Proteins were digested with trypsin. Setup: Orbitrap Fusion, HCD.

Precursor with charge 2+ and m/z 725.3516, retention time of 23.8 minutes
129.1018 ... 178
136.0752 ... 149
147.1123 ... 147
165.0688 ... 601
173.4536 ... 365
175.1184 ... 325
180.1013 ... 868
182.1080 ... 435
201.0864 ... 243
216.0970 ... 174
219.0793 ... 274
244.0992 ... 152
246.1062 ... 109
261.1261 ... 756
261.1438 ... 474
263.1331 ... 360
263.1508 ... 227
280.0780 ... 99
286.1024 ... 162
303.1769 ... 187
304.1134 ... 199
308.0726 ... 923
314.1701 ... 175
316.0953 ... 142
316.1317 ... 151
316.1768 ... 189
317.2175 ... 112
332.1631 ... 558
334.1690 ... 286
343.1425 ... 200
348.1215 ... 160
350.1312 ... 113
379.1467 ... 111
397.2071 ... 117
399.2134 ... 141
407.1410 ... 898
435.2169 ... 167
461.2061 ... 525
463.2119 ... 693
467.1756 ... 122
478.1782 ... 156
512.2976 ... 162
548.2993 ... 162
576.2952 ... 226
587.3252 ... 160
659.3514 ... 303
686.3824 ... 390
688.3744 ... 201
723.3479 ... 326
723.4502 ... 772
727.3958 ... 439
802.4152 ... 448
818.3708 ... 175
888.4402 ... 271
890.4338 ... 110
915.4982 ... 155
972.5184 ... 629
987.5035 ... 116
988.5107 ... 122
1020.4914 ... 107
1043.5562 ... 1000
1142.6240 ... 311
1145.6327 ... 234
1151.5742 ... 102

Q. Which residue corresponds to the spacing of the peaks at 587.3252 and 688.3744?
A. For a gap of 101.0492, the match is threonine (T), with residue mass 101.0477.

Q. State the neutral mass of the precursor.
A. It comes to 1448.689 Da, via (m/z − 1.00728) × 2.

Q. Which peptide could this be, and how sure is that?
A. M(+15.99)C(+57.02)VAGLNTANVQR
Confidence in the match: 99%

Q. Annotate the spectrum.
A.
y1	175.1184
y2	303.1769
y5	587.3252
y6	688.3744
y7	802.4152
y8	915.4982
y9	972.5184
y10	1043.5562
y11	1142.6240
b2	308.0726
b3	407.1410
b4	478.1782
b3-CH4SO	343.1425
a2	280.0780
a3	379.1467

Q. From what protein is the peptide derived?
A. Aromatic-amino-acid aminotransferase (tyrB, P04693), residues 376 to 388.

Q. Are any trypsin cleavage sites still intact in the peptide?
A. Zero missed sites.

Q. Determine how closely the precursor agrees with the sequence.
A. The deviation from the calculated m/z of 725.3505 is +1.5 ppm.

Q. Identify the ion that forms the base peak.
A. That peak, m/z 1043.5562, is y10: the last 10 residues (AGLNTANVQR), charge 1+.